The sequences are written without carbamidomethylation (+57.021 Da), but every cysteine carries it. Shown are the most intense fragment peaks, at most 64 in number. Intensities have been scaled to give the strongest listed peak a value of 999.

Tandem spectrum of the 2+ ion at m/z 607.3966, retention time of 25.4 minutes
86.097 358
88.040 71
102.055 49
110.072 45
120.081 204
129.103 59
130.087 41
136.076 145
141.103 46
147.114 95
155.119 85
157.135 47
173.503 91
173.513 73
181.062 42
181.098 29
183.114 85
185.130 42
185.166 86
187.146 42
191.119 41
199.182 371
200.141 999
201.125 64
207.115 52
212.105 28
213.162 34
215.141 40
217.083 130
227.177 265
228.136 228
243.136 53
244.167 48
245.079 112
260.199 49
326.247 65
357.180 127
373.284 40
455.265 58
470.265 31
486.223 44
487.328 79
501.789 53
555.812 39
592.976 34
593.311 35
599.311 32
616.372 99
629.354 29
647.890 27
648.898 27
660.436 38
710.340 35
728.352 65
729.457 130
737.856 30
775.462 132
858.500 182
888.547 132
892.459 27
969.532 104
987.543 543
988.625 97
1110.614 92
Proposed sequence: LIVLDTSLLVK
Probability: 0.98
Calculated monoisotopic mass: 1212.7693 Da
Error: +7.7 ppm
Explained intensity: 24%
Cleavages seen: 5 of 10
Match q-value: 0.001
Source protein: 5'-AMP-activated protein kinase subunit gamma (SNF4, P12904)
Protein's organism: Saccharomyces cerevisiae
Annotation: imm L/I (86.097) | imm D (88.040) | y1-H2O (129.103) | y1-NH3 (130.087) | y1 (147.114) | a2 (199.182) | b2 (227.177) | b3 (326.247) | y6 (660.436) | y7 (775.462) | y8 (888.547)
Apparently also in the isolation window: NIEELENLLK (2+, m/z 607.84): b2 (228.136) | y2 (260.199) | b3 (357.180) | y3 (373.284) | b4 (486.223) | y4 (487.328) | b5 (599.311) | y5 (616.372) | b6 (728.352) | y6 (729.457) | y7 (858.500) | y8 (987.543)

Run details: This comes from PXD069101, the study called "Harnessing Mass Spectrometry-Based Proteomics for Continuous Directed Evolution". Species sampled: Saccharomyces cerevisiae. Conditions of this sample: method: nano C18 LC, Orbitrap Fusion DDA, label-free. The digestion used trypsin. Tandem mass spectra were obtained by HCD.